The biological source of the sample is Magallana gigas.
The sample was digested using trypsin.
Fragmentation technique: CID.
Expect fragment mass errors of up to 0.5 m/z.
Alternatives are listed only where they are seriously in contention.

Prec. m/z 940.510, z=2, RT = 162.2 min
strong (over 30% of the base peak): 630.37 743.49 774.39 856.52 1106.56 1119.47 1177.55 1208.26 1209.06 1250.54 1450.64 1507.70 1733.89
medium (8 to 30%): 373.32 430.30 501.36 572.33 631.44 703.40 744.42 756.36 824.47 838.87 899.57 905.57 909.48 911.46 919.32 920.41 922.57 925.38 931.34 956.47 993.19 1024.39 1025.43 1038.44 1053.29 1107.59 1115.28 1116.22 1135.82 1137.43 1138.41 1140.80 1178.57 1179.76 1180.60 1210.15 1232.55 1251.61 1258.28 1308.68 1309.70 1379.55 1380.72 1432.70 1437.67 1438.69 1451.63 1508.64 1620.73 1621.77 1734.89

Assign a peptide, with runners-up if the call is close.
* DTLIEMAYSLIEAGLIK: 99%

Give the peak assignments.
373.32 = y3, 430.30 = y4, 501.36 = y5, 572.33 = b5, 630.37 = y6, 631.44 = y6 iso1, 703.40 = b6, 743.49 = y7, 744.42 = y7 iso1, 756.36 = b7-H2O, 774.39 = b7, 856.52 = y8, 919.32 = b8-H2O, 920.41 = b8-H2O iso1, 931.34 = prec-H2O++, 1024.39 = b9, 1025.43 = b9 iso1, 1106.56 = y10, 1107.59 = y10 iso1, 1119.47 = b10-H2O, 1137.43 = b10, 1138.41 = b10 iso1, 1177.55 = y11, 1178.57 = y11 iso1, 1232.55 = b11-H2O, 1250.54 = b11, 1251.61 = b11 iso1, 1308.68 = y12, 1309.70 = y12 iso1, 1379.55 = b12, 1380.72 = b12 iso1, 1432.70 = b13-H2O, 1437.67 = y13, 1438.69 = y13 iso1, 1450.64 = b13, 1451.63 = b13 iso1, 1507.70 = b14, 1508.64 = b14 iso1, 1620.73 = b15, 1621.77 = b15 iso1, 1733.89 = b16, 1734.89 = b16 iso1

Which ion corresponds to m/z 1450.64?
That's b13 at m/z 1450.64, in other words the first 13 residues (DTLIEMAYSLIEA), charge 1+.

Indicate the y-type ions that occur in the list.
y3, y4, y5, y6, y7, y8, y10, y11, y12 and y13.

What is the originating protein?
EF-hand domain-containing protein (A0A8W8IG65), residues 553 to 569; number of other genes with the same peptide: 3.